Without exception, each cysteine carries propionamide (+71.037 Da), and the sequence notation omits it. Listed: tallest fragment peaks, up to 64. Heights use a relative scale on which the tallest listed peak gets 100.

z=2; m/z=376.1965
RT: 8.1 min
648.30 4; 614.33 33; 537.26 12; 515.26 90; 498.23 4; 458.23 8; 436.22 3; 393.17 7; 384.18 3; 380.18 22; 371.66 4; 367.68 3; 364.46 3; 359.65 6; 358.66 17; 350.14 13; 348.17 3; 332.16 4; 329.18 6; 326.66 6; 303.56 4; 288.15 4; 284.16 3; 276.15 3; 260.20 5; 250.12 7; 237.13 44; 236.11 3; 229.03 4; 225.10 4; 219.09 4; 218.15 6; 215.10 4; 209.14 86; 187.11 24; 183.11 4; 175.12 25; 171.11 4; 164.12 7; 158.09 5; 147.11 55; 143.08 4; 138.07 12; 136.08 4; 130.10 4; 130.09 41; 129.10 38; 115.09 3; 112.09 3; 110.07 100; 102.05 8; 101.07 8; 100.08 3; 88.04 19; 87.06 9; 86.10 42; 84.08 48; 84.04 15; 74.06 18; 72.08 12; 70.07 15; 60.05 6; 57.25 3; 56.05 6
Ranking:
  HVGGPER: 95%
Chemical formula: C31H50N12O10 | Explained intensity: 47% | Bond coverage: 4 of 6 | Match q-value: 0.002 | Protein: Chloride channel CLIC-like protein 1 (CLCC1, Q1LZF8) | Protein positions: 362-368 | Species: Bos taurus | Precursor neutral mass: 750.378 Da | Residues the ladder does not order: G4-E6
Marked peaks: P immonium 70.07, V immonium 72.08, E-H2O immonium 84.04, E immonium 102.05, H immonium 110.07, R-NH3 immonium 112.09, y1-NH3 158.09, y1 175.12, a2 209.14, b2 237.13, b3-H2O 276.15, prec-NH3++ 367.68, y3-NH3 384.18, y4 458.23, y5-NH3 498.23, y5 515.26, y6 614.33

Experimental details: The biological source of the sample is Bos taurus. Conditions of this sample: strain: German Holstein; material: kidney cortex and medulla; medium: total mixed ration, 15% crude protein. Proteolysis was carried out with trypsin. The experiment used Q Exactive HF as its mass spectrometer.